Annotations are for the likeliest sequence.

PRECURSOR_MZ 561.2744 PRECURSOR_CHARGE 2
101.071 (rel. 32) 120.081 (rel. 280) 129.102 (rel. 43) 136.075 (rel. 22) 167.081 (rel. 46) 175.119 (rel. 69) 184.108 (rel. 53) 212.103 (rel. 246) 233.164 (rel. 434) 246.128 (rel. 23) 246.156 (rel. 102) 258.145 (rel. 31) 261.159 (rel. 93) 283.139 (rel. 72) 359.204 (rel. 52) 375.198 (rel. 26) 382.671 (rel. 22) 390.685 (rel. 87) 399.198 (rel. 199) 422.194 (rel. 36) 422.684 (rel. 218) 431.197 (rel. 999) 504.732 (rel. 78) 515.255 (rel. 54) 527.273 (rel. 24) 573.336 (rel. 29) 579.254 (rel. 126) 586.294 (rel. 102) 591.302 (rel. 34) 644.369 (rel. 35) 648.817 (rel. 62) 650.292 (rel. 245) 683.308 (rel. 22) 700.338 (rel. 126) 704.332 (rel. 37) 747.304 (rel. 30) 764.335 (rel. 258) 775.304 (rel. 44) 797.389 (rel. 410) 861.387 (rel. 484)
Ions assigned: 175.119 (y1), 246.156 (y2), 375.198 (y3), 579.254 (y5), 650.292 (y6), 764.335 (y7), 382.671 (y7++), 861.387 (y8), 431.197 (y8++), 504.732 (y9++), 261.159 (b2), 515.255 (y5-CH4SO), 586.294 (y6-CH4SO), 700.338 (y7-CH4SO), 747.304 (y7-NH3), 797.389 (y8-CH4SO), 399.198 (y8-CH4SO++), 422.194 (y8-H2O++), 422.684 (y8-NH3++), 233.164 (a2), 184.108 (internal PN-CO), 212.103 (internal PN), 283.139 (internal PNA), 120.081 (imm(F))
Match: IFPNAGM(ox)EAR 99%
Modifications: oxidation on M7 | Molecular formula: C48H76N14O15S | Monoisotopic mass: 1120.5335 Da | Precursor error: +0.6 ppm | Share of listed intensity explained: 88% | Cleavages seen: 8 of 9 | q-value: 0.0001 | Protein match: Aspartate aminotransferase (AXG93_3384s1440, A0A176WEN9) | Protein positions: 229-238 | Species: Marchantia polymorpha | Neutral mass: 1120.534 Da | Residues whose order the peaks leave open: G6-M7

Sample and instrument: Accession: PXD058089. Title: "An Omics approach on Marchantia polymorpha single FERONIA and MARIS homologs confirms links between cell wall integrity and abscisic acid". The sample was prepared from Marchantia polymorpha. The digesting enzyme was trypsin. Spectra were recorded on Q Exactive Plus using HCD fragmentation.